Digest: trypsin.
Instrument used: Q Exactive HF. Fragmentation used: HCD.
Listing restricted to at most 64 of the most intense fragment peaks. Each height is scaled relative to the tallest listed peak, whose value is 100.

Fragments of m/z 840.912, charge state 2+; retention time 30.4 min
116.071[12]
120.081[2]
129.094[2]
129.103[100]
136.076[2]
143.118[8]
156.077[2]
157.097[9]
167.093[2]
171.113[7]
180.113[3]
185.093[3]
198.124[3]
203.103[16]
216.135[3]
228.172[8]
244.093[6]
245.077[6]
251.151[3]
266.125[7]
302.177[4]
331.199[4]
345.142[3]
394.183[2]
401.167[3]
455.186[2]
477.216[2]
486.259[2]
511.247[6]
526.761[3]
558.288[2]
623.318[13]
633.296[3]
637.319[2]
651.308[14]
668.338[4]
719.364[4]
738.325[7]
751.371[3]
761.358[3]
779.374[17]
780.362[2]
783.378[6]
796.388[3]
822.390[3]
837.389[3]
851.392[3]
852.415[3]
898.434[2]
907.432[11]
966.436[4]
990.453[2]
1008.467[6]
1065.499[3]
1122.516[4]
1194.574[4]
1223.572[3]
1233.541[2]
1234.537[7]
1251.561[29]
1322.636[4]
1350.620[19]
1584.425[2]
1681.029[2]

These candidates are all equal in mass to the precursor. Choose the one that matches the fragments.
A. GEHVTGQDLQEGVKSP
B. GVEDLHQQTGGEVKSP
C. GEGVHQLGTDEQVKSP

It is B, GVEDLHQQTGGEVKSP. A count of matched b and y ions gives 7 for A, 14 for B and 8 for C.

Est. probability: 0.99
Peak assignments:
y1 116.071
a2 129.103
b2 157.097
y2-18 185.093
internal-KS-18 198.124
y2 203.103
internal-KS 216.135
internal-VK 228.172
internal-GGE 244.093
internal-ED 245.077
internal-LH 251.151
internal-HQ 266.125
y3 331.199
internal-TGGE 345.142
internal-HQQ 394.183
b4 401.167
a6 623.318
b6-18 633.296
b6 651.308
a7 751.371
b7-18 761.358
b7 779.374
b15^2 783.378
b8 907.432
b9-18 990.453
b9 1008.467
b10 1065.499
b11 1122.516
a12 1223.572
b12-18 1233.541
b12-17 1234.537
b12 1251.561
a13 1322.636
b13 1350.620